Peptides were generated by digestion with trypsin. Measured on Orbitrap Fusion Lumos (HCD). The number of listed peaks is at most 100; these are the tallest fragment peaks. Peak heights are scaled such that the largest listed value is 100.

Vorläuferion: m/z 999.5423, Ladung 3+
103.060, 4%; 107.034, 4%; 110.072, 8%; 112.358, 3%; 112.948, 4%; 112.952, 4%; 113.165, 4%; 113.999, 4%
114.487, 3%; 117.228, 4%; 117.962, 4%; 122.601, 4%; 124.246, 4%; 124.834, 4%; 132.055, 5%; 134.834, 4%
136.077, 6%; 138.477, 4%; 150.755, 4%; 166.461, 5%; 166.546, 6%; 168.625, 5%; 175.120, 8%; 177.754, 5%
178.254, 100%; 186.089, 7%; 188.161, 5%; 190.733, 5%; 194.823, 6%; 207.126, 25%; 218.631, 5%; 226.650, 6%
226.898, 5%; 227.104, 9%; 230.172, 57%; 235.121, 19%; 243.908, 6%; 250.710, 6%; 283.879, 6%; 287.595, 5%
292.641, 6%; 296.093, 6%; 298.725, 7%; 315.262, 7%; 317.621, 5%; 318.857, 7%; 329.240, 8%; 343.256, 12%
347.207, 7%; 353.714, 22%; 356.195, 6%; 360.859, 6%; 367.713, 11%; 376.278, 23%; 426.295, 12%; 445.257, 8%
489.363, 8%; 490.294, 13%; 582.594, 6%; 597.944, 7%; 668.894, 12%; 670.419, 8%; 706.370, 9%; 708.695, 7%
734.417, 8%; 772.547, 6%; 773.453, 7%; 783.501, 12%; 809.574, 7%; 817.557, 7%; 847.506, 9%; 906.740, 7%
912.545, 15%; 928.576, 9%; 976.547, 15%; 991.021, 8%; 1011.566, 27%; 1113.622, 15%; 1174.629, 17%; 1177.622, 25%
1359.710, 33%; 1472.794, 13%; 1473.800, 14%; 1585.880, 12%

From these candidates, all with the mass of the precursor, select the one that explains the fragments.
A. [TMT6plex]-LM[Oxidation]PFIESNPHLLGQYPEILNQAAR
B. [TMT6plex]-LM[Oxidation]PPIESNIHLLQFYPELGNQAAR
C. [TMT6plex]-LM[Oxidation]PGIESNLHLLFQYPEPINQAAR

Best fit: A

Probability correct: 0.99
Peak annotations: y1 +R 175.120, y4 +QAA 445.257, y9 1011.566, y10 +Y 1174.629, y12 +GQ 1359.710, y13 +L 1472.794, y14 +L 1585.880, b1 +[TMT6plex]-L 343.256, b2 +M[Oxidation] 490.294, b4 +PF 734.417, b5 +I 847.506, b6 +E 976.547, b8 +SN 1177.622, b10^2 +PH 706.370, b2-64 426.295, b4-64 670.419, b5-64 783.501, b6-64 912.545, b8-64 1113.622, a1 315.262, int. LNQ 356.195, immonium H 110.072, immonium Y 136.077, intact tag 230.172, y13 M+1 1473.800